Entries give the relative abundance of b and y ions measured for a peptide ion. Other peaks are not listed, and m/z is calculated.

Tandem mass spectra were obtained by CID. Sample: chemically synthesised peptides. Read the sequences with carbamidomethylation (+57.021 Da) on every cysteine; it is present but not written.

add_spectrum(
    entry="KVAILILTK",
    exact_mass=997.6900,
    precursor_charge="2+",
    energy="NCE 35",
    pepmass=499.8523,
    mzs=np.array([147.113, 228.171, 248.160, 299.208, 319.734, 350.752, 361.245, 376.276, 386.271, 412.292, 426.799, 435.805, 474.329, 525.376, 587.413, 638.460, 700.497, 751.544, 771.534, 852.592, 870.602]),
    intensities=np.array([1, 5, 5, 2, 1, 1, 7, 1, 1, 5, 1, 1, 7, 4, 18, 7, 13, 10, 100, 8, 85]),
    assignment=["y1", "b2", "y2", "b3", "b6 2+", "y6 2+", "y3", "b7 2+", "y7 2+", "b4", "b8 2+", "y8 2+", "y4", "b5", "y5", "b6", "y6", "b7", "y7", "b8", "y8"]
)

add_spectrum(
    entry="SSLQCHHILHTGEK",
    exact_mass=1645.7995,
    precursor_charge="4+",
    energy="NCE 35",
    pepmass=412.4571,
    mzs=np.array([147.113, 167.092, 175.071, 191.099, 217.616, 228.794, 276.155, 284.126, 286.145, 288.155, 312.175, 321.820, 333.177, 342.687, 357.155, 357.861, 359.515, 399.229, 405.201, 416.214, 425.685, 434.225, 438.884, 453.891, 457.891, 467.759, 482.227, 491.586, 500.905, 520.596, 536.288, 538.769, 571.283, 576.245, 607.298, 616.304, 657.822, 680.333, 684.367, 686.333, 713.304, 736.875, 750.854, 780.391, 797.452, 850.362, 934.510, 963.447, 1076.531]),
    intensities=np.array([5, 1, 6, 1, 2, 1, 1, 1, 1, 1, 1, 1, 1, 1, 1, 1, 1, 14, 5, 1, 1, 2, 1, 11, 1, 2, 1, 100, 7, 24, 1, 1, 1, 1, 4, 4, 1, 1, 1, 1, 1, 1, 1, 1, 1, 1, 1, 1, 1]),
    assignment=["y1", "y3 2+", "b2", "y5 3+", "y4 2+", "y6 3+", "y2", "b7 3+", "y5 2+", "b3", "y8 3+", "b8 3+", "y3", "y6 2+", "b6 2+", "y9 3+", "b9 3+", "y7 2+", "b10 3+", "b4", "b7 2+", "y4", "b11 3+", "y11 3+", "b12 3+", "y8 2+", "b8 2+", "y12 3+", "b13 3+", "y13 3+", "y9 2+", "b9 2+", "y5", "b5", "b10 2+", "y10 2+", "b11 2+", "y11 2+", "y6", "b12 2+", "b6", "y12 2+", "b13 2+", "y13 2+", "y7", "b7", "y8", "b8", "b9"]
)

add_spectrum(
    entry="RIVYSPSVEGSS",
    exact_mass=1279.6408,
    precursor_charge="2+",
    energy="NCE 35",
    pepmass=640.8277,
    mzs=np.array([193.082, 250.103, 270.192, 369.261, 379.146, 402.224, 451.758, 478.214, 516.280, 532.324, 544.790, 565.246, 588.306, 619.356, 662.299, 716.409, 749.331, 803.441, 902.509, 912.395, 1011.463, 1031.552, 1088.573, 1175.605]),
    intensities=np.array([2, 3, 2, 14, 16, 1, 1, 4, 15, 35, 33, 2, 100, 33, 28, 1, 23, 6, 43, 10, 2, 25, 14, 1]),
    assignment=["y2", "y3", "b2", "b3", "y4", "b7 2+", "b8 2+", "y5", "b9 2+", "b4", "b10 2+", "y6", "b11 2+", "b5", "y7", "b6", "y8", "b7", "b8", "y9", "y10", "b9", "b10", "b11"]
)